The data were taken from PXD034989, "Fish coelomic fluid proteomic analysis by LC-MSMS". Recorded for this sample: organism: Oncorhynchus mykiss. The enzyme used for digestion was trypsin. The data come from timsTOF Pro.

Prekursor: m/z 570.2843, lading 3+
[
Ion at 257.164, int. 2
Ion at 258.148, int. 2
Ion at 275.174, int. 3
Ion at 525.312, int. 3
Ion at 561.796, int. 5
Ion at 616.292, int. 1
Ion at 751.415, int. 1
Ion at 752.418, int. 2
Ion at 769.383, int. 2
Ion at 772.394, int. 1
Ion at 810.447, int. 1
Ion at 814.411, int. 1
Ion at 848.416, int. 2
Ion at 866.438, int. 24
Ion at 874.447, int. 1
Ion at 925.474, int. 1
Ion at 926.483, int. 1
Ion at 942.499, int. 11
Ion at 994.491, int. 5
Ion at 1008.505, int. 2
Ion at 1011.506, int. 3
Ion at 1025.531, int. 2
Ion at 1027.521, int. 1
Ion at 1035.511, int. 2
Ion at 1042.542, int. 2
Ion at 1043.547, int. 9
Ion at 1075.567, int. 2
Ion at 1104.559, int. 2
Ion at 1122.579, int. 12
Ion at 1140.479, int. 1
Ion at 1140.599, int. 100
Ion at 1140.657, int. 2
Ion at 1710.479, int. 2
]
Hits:
  [-17.0265]-QSFLQPAEGQGLHGTR (prob. 0.60)
  something unlisted (prob. 0.40)
Observed mass: 1707.831 Da
Peaks accounted for: 1025.531 (y10); 1122.579 (y11); 561.796 (y11(2+)); 1008.505 (y10-NH3); 1104.559 (y11-H2O)